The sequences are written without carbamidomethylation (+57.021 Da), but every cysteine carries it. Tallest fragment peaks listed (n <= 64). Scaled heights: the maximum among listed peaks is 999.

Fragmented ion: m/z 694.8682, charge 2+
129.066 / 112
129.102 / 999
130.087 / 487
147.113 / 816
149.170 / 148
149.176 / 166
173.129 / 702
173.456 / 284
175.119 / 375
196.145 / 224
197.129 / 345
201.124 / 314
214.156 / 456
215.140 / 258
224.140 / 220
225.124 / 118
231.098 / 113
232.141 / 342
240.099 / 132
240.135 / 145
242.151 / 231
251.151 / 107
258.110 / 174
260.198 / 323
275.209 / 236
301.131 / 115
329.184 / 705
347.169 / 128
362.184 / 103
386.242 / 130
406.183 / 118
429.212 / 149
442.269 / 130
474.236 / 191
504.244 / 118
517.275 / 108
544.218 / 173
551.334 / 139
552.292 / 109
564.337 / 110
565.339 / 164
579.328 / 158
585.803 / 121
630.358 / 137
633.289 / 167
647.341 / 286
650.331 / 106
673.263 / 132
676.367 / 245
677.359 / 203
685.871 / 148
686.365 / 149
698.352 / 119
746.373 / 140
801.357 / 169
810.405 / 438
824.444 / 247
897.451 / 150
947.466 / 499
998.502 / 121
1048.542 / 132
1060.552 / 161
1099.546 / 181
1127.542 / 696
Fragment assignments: y1-H2O at 129.10 | y1-NH3 at 130.09 | y1 at 147.11 | a2 at 173.13 | b2 at 201.12 | y2 at 275.21 | b3 at 329.18 | y3-H2O at 386.24 | b4 at 442.27 | y8++ at 474.24 | a5 at 551.33 | b5 at 579.33 | y10-H2O++ at 585.80 | y6 at 647.34 | y7 at 810.41 | y8 at 947.47 | y9 at 1060.55
Peptide call: SIQIHYGADEKK
Conf.: 90%
Mods: none
Organism: Fusobacterium nucleatum
Precursor neutral mass: 1387.722 Da
Residues whose order the peaks leave open: S1-I2, G7-E10

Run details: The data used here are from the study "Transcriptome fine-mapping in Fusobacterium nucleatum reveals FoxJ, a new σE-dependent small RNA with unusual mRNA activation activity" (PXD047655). The sample was obtained from Fusobacterium nucleatum subsp. nucleatum ATCC 23726. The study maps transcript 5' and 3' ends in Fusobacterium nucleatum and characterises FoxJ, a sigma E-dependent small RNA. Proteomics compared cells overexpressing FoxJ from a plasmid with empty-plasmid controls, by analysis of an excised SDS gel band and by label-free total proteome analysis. Conditions of this sample: strain: ATCC 23726; material: cells; genome: NZ_CP028109.1. Proteolytic enzyme: trypsin. Fragment spectra were generated by HCD and measured on Orbitrap Fusion.